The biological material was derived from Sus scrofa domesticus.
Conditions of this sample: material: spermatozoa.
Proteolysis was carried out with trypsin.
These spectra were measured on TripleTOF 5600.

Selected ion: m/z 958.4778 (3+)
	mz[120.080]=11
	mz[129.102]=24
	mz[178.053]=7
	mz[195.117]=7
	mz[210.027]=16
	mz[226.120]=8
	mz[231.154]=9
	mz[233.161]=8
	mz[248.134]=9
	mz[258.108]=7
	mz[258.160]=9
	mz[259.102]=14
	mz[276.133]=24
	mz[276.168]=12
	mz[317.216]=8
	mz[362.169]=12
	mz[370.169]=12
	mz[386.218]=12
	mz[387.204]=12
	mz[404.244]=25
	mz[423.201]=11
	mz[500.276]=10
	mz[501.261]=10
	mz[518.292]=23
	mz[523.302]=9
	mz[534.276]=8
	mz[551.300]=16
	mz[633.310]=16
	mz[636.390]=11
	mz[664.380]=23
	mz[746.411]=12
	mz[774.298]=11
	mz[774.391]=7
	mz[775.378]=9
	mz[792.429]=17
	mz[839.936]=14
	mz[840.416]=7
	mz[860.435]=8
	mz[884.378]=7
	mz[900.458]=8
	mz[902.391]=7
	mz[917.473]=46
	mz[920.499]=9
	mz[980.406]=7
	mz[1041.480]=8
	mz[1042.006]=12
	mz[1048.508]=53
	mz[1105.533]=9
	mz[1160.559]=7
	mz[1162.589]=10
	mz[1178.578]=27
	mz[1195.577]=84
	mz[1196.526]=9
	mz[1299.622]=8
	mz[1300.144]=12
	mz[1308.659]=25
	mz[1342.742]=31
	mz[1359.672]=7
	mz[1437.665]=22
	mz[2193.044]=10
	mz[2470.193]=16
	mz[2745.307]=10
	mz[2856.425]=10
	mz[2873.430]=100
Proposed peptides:
* KFQFIQGAEESGDKIFMGNLDNSGLK: 0.99
Elemental formula: C127H197N33O41S
Calculated mass: 2872.4065 Da
Precursor mass error: +1.7 ppm
Matched intensity: 68%
Cleavages seen: 18 of 25
Precursor neutral mass: 2872.412 Da
Marked peaks:
120.080,F immonium
129.102,y1-H2O+
258.108,internal-GAE
258.160,b2-H2O+
259.102,internal-NSG
276.133,internal-FQ
276.168,b2+
317.216,y3+
386.218,b3-H2O+
387.204,b3-NH3+
404.244,y4+
423.201,internal-FQF
500.276,y5-H2O+
501.261,y5-NH3+
518.292,y5+
523.302,a4+
534.276,b4-NH3+
551.300,b4+
633.310,y6+
636.390,a5+
664.380,b5+
746.411,y7+
774.391,b14-H2O++
792.429,b6+
839.936,b15++
860.435,y8+
900.458,y9-NH3+
917.473,y9+
920.499,b8+
1041.480,y20++
1048.508,y10+
1105.533,y21++
1160.559,b10-H2O+
1178.578,b10+
1195.577,y11+
1299.622,y24++
1308.659,y12+
1437.665,b13+
2193.044,y21-NH3+
2470.193,b22+
2745.307,y25+